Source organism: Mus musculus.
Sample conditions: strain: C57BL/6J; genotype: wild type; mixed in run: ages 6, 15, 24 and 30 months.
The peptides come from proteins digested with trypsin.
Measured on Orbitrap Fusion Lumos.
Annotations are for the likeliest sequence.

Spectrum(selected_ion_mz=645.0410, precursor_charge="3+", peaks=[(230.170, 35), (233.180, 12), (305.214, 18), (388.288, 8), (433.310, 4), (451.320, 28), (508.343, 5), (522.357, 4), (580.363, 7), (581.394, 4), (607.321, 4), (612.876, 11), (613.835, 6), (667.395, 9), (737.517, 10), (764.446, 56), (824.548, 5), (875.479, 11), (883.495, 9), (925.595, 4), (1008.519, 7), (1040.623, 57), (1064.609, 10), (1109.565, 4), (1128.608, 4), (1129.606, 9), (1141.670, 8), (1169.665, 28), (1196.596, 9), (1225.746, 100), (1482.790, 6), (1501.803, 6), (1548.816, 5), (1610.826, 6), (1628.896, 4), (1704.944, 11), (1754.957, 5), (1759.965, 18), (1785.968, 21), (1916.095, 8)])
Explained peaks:
mz,ion
451.320,y1 +K[TMTpro]
580.363,y2 +E
667.395,y3 +S
764.446,y4 +P
1008.519,y6 +DE
1109.565,y7 +T
1196.596,y8 +S
737.517,b1 +[TMTpro]-K[TMTpro]
824.548,b2 +S
925.595,b3 +T
1040.623,b4 +D
1169.665,b5 +E
1482.790,b8 +PSE
433.310,y1-H2O
875.479,y5-H2O
1141.670,a5
305.214,cleaved tag
Proposed sequence: [TMTpro]-K[TMTpro]STDEPSEK[TMTpro] (0.99)
Precursor error: +1.4 ppm; Bonds covered: 8 of 8; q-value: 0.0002; From protein: Fructose-1,6-bisphosphatase 1 (Fbp1, Q9QXD6); Neutral mass: 1932.101 Da; Residues whose order the peaks leave open: none